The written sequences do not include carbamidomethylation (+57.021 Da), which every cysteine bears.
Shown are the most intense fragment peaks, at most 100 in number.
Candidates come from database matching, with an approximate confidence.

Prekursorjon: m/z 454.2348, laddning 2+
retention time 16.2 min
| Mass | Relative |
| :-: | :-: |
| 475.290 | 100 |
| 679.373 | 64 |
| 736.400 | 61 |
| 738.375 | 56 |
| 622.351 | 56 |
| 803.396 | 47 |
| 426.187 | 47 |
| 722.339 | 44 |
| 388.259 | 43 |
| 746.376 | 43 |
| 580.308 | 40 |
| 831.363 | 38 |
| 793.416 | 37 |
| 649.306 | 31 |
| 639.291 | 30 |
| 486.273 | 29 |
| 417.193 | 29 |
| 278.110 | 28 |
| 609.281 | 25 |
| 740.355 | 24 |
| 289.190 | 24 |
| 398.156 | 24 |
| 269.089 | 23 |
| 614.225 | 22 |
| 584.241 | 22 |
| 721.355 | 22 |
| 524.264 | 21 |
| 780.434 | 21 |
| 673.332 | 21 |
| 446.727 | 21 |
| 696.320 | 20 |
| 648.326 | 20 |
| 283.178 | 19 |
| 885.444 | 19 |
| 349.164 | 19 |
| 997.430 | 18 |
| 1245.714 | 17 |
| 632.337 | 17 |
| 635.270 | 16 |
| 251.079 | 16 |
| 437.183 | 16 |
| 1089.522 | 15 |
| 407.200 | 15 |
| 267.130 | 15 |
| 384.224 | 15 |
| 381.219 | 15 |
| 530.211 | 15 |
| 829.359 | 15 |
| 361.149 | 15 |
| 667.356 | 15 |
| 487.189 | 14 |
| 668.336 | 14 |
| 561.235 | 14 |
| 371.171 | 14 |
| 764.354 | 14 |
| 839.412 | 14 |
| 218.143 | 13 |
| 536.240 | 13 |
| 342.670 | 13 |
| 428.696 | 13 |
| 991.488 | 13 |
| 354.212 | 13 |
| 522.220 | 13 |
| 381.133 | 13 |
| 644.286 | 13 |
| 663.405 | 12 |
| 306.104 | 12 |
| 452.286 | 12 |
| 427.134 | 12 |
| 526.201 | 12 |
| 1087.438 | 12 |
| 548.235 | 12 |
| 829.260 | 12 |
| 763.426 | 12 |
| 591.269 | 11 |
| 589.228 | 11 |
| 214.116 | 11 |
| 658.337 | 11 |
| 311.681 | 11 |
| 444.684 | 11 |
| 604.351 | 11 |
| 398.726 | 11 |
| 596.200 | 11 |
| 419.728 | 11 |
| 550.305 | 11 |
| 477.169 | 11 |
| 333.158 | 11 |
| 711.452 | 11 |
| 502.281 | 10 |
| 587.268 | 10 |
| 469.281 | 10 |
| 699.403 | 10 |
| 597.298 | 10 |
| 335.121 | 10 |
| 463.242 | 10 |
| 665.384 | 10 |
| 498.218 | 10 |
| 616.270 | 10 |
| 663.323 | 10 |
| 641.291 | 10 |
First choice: NGNFSVAAK
Assignment confidence: 0.99
Calculated mass: 906.4559 Da
Mass error: -1.0 ppm
Matched intensity: 18%
Bond coverage: 6 of 8
Measured neutral mass: 906.455 Da
Order not fixed by the main ion series: A7-K9
Fragment annotation:
y_5: 475.290
y_7: 736.400
y_6: 622.351
y_4: 388.259
y_8: 793.416
y_3: 289.190
b_3-NH3: 269.089
y_6++: 311.681
y_6-H2O: 604.351

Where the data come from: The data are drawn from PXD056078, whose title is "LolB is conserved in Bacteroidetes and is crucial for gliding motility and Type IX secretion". Source species: Flavobacterium johnsoniae. The peptides come from proteins digested with trypsin. Source instrument: timsTOF Pro.